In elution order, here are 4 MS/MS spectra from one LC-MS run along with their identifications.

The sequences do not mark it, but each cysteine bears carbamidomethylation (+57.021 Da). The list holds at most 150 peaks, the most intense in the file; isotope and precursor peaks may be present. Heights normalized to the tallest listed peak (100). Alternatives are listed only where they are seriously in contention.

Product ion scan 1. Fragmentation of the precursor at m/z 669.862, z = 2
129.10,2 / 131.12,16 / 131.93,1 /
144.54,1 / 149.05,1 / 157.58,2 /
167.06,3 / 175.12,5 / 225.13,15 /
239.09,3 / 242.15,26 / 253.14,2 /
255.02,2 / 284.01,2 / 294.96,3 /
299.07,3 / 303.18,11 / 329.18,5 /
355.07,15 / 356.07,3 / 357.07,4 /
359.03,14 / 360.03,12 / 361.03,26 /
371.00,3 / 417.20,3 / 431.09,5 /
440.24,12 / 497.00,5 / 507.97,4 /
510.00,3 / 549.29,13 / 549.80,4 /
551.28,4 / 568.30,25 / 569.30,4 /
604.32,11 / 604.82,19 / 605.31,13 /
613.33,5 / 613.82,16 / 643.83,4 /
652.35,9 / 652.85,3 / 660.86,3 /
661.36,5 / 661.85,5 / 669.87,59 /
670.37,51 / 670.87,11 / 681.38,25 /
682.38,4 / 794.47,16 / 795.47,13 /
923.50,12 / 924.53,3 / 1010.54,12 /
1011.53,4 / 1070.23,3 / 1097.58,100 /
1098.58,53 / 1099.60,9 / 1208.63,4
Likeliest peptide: IQSSELIQHQR 99%
Peaks accounted for: 175.12 y1, 225.13 b2-NH3, 242.15 b2, 303.18 y2, 329.18 b3, 417.20 int. SSEL, 440.24 y3, 549.29 y9++, 549.80 y9++ isotope, 551.28 y4-NH3, 568.30 y4, 569.30 y4 isotope, 604.32 y10-H2O++, 660.86 precursor-H2O++, 661.36 precursor-H2O++ isotope, 669.87 precursor++, 670.37 precursor++ isotope, 670.87 precursor++ 2nd isotope, 681.38 y5, 682.38 y5 isotope, 794.47 y6, 1010.54 y8, 1097.58 y9, 1098.58 y9 isotope, 1099.60 y9 2nd isotope

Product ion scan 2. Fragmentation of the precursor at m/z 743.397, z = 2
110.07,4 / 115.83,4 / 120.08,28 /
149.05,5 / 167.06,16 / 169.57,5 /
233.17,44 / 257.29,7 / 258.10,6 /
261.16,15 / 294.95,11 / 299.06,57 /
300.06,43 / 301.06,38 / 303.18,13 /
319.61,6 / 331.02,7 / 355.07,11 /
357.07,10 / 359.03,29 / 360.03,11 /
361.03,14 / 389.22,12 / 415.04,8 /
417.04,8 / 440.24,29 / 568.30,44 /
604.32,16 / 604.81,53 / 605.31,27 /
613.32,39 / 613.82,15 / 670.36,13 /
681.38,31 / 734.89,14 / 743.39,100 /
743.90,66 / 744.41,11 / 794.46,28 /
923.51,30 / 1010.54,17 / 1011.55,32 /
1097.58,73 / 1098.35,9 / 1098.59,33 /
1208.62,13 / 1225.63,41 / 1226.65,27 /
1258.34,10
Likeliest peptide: FIQSSELIQHQR 99%
Peaks accounted for: 110.07 Imm-H, 120.08 Imm-F, 233.17 a2, 261.16 b2, 303.18 y2, 389.22 b3, 440.24 y3, 568.30 y4, 604.32 y10-H2O++, 604.81 y10-NH3++, 605.31 y10-NH3++ isotope, 613.32 y10++, 613.82 y10++ isotope, 681.38 y5, 734.89 precursor-NH3++, 794.46 y6, 923.51 y7, 1010.54 y8, 1097.58 y9, 1098.59 y9 isotope, 1208.62 y10-NH3, 1225.63 y10

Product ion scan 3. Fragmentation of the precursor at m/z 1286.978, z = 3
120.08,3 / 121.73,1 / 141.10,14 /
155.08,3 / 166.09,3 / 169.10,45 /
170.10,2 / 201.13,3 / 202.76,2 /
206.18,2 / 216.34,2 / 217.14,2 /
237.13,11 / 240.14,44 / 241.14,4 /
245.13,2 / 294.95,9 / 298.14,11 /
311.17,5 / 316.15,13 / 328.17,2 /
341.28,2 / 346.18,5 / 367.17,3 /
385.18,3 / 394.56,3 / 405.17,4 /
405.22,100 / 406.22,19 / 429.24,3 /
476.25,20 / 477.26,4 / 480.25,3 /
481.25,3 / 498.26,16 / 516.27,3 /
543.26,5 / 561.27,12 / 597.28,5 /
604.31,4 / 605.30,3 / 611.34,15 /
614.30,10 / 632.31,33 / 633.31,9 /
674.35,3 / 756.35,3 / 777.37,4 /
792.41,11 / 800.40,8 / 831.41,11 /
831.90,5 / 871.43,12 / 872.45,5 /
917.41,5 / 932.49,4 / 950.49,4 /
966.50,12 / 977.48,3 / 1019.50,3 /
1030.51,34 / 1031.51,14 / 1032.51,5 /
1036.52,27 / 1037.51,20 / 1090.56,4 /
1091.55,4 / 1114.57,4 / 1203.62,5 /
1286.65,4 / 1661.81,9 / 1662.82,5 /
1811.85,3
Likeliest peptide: DSILSLYGTGTIQQQSTPGVFM(ox)GPTNIPFTSQAPAAF 90%
Peaks accounted for: 120.08 Imm-F, 141.10 int. AP-CO, 155.08 int. PG, 166.09 y1, 169.10 int. AP, 170.10 int. AP isotope, 201.13 int. SI, 217.14 int. PF-CO, 237.13 y2, 240.14 int. APA, 241.14 int. APA isotope, 245.13 int. PF, 298.14 b3-H2O, 311.17 int. APAA, 316.15 b3, 328.17 int. PFT-H2O, 346.18 int. PFT, 405.22 y4, 406.22 y4 isotope, 429.24 b4, 476.25 y5, 477.26 y5 isotope, 498.26 b5-H2O, 516.27 b5, 561.27 int. PFTSQ, 604.31 y6, 611.34 b6-H2O, 632.31 int. PFTSQA, 633.31 int. PFTSQA isotope, 792.41 b7, 932.49 b9-H2O, 950.49 b9, 1019.50 y10-NH3, 1036.52 y10, 1090.56 b11-H2O, 1091.55 b11-H2O isotope, 1203.62 b12-H2O

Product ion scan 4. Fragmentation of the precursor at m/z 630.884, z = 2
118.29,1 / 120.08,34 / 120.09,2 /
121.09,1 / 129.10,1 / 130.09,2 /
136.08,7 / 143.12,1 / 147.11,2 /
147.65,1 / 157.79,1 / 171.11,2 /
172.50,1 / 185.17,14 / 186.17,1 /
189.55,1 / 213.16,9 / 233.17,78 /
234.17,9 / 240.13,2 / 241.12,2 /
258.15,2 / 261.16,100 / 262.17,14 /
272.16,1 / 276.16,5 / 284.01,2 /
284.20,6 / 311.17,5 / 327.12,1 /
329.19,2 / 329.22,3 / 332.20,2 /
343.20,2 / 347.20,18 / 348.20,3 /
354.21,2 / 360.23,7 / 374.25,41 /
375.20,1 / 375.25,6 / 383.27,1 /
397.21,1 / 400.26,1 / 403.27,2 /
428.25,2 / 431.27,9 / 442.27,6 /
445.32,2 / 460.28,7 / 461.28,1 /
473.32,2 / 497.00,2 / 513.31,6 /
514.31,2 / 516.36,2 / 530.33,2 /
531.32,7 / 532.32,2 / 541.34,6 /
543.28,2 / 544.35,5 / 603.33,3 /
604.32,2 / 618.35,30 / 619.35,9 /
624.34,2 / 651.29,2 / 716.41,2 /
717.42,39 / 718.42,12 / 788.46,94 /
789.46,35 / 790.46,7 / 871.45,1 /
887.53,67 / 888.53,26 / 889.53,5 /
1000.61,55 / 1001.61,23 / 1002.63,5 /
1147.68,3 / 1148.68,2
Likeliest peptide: LFLVAVSAIAEK 99%
Peaks accounted for: 120.08 Imm-F, 121.09 Imm-F isotope, 129.10 y1-H2O, 130.09 y1-NH3, 143.12 int. VA-CO, 147.11 y1, 171.11 int. VA, 185.17 int. LV-CO, 186.17 int. LV-CO isotope, 213.16 int. LV, 233.17 a2, 234.17 a2 isotope, 258.15 y2-H2O, 261.16 b2, 262.17 b2 isotope, 272.16 int. SAI, 276.16 y2, 284.20 int. LVA, 329.19 y3-H2O, 343.20 int. SAIA, 347.20 y3, 348.20 y3 isotope, 360.23 int. FLV, 374.25 b3, 375.25 b3 isotope, 431.27 int. FLVA, 442.27 y4-H2O, 445.32 a4, 460.28 y4, 461.28 y4 isotope, 473.32 b4, 513.31 y5-H2O, 514.31 y5-H2O isotope, 516.36 a5, 531.32 y5, 532.32 y5 isotope, 544.35 b5, 618.35 y6, 619.35 y6 isotope, 717.42 y7, 718.42 y7 isotope, 788.46 y8, 789.46 y8 isotope, 790.46 y8 2nd isotope, 887.53 y9, 888.53 y9 isotope, 889.53 y9 2nd isotope, 1000.61 y10, 1001.61 y10 isotope, 1002.63 y10 2nd isotope, 1147.68 y11, 1148.68 y11 isotope

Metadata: In terms of species, the sample is from Homo sapiens. Peptide fragmentation: HCD.